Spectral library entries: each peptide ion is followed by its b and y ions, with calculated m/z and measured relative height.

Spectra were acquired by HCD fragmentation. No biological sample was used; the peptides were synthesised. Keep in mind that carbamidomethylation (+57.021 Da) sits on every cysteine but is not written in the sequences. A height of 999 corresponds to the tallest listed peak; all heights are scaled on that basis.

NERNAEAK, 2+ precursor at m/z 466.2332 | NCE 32
147.113 380 y1
218.150 590 y2
244.093 38 b2
257.622 9 b4²⁺
293.141 32 b5²⁺
344.690 43 y6²⁺
347.193 16 y3
357.662 42 b6²⁺
393.180 5 b7²⁺
400.194 48 b3
418.230 17 y4
514.237 50 b4
532.273 27 y5
585.274 176 b5
688.374 42 y6
714.317 999 b6
785.354 339 b7

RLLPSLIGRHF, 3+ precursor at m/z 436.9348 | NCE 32
166.086 413 y1
240.668 23 b4²⁺
270.192 149 b2
303.145 128 y2
315.180 143 y5²⁺
371.722 28 y6²⁺
383.277 751 b3
459.246 32 y3
503.830 152 b9²⁺
516.268 999 y4
567.361 805 b5
572.359 30 b10²⁺
629.352 872 y5
680.445 429 b6
742.436 155 y6
829.468 177 y7

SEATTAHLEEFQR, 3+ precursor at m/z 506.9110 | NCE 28
175.119 48 y1
217.082 356 b2
288.119 42 b3
411.211 13 y6²⁺
450.246 46 y3
479.741 111 y7²⁺
515.259 96 y8²⁺
565.783 148 y9²⁺
579.289 63 y4
616.307 232 y10²⁺
651.826 999 y11²⁺
708.331 100 y5
716.347 46 y12²⁺
821.415 66 y6
958.474 46 y7

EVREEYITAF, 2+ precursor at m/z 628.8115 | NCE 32
166.086 999 y1
237.123 300 y2
510.753 66 b8²⁺
546.272 38 b9²⁺
643.305 221 b5
806.368 708 b6
919.452 436 b7
1020.500 246 b8
1091.537 161 b9